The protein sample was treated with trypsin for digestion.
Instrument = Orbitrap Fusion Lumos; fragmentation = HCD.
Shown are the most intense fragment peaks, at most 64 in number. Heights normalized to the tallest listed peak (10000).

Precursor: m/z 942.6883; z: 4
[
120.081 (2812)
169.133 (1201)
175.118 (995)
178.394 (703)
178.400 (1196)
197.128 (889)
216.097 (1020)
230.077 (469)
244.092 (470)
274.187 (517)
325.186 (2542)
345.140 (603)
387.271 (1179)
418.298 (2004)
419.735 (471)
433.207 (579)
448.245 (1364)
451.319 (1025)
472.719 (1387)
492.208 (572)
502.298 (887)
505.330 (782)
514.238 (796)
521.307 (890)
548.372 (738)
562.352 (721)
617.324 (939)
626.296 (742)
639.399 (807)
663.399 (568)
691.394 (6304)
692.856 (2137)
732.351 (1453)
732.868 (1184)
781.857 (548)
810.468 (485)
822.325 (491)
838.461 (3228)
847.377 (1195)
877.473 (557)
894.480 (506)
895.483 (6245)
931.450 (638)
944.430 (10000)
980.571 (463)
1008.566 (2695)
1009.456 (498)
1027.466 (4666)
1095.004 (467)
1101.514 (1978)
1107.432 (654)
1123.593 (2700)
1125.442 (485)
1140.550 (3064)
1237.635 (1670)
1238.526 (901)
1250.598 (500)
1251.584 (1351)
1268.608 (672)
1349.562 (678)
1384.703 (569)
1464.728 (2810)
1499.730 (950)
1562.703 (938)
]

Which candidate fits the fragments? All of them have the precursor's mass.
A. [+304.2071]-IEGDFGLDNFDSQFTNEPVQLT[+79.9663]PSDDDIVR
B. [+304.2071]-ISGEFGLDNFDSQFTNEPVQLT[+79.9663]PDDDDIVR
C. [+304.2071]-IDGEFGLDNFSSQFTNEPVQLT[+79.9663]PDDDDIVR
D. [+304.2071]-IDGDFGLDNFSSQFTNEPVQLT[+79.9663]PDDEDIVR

Answer: B

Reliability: very strong
Matched peaks: 944.430 is y8+, 691.394 is b4+, 895.483 is b6+, 1027.466 is y17++, 838.461 is b5+, 1140.550 is y10-H3PO4+, 120.081 is Imm-F, 1464.728 is y13-H3PO4+, 1123.593 is b8+, 1008.566 is b7+, 325.186 is PVQ internal, 418.298 is b1+, 1237.635 is b9+, 732.351 is y6+, 472.719 is y8++, 169.133 is PV-CO internal, 847.377 is y7+, 732.868 is y13-H3PO4++, 387.271 is y3+, 216.097 is SQ internal, 175.118 is y1+, 1499.730 is b11+, 617.324 is y5+, 1562.703 is y13+, 1238.526 is y10+, 197.128 is PV internal, 502.298 is y4+, 514.238 is y9-H3PO4++, 505.330 is b2+, 562.352 is b3+, 1349.562 is y11-NH3+, 1268.608 is y11-H3PO4+, 1107.432 is y9-H2O+, 345.140 is TNE internal, 433.207 is FGLD internal, 492.208 is FTNE internal, 1384.703 is b10+, 663.399 is a4+, 877.473 is b6-H2O+, 781.857 is y13++, 274.187 is y2+, 810.468 is a5+, 1125.442 is y9+, 244.092 is NE internal, 230.077 is DN internal, 980.571 is a7+